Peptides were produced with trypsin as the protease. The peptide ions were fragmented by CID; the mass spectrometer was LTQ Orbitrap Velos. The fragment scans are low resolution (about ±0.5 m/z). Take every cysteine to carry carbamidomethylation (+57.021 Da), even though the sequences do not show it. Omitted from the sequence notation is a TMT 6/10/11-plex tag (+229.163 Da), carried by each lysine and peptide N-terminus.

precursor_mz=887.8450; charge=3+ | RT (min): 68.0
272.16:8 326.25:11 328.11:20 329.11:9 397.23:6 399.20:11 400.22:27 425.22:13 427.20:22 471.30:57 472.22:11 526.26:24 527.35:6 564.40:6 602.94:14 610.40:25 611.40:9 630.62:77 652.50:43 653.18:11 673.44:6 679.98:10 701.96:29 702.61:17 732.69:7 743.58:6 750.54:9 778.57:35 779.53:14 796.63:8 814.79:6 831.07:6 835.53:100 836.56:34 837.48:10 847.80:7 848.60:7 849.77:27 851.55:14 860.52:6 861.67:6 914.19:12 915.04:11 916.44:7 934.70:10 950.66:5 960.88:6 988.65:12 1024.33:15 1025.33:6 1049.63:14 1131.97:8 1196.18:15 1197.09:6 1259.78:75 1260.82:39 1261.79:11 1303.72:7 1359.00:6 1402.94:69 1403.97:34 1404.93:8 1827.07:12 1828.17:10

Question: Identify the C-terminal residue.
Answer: Arginine (R)

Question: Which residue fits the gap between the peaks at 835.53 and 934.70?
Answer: The separation is 99.17, consistent with valine (V) at residue mass 99.07.

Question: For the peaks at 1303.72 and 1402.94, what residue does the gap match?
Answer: Observed 99.22, residue mass 99.07, matched to valine (V).

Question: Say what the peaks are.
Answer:
272.16	y2 +PR
400.22	y3 +Q
610.40	y5 +PL
835.53	y7 +PQ
934.70	y8 +V
1049.63	y9 +D
1259.78	y11 +PL
630.62	y11 2+
1359.00	y12 +V
679.98	y12 2+
471.30	b3 +VAA
778.57	b6 +PPL
602.94	b10 2+
1303.72	b11 +V
652.50	b11 2+
1402.94	b12 +V
701.96	b12 2+
1827.07	b16
914.19	b16 2+
750.54	b13 2+ or a6
472.22	b3 iso1
611.40	y5 iso1
779.53	b6 iso1
836.56	y7 iso1
1260.82	y11 iso1
1403.97	b12 iso1
1828.17	b16 iso1

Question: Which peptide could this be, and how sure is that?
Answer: VAAPPLVPDDVVPLDVPQPLQPR, probability 99%

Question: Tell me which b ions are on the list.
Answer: b3, b6, b10, b11, b12 and b16.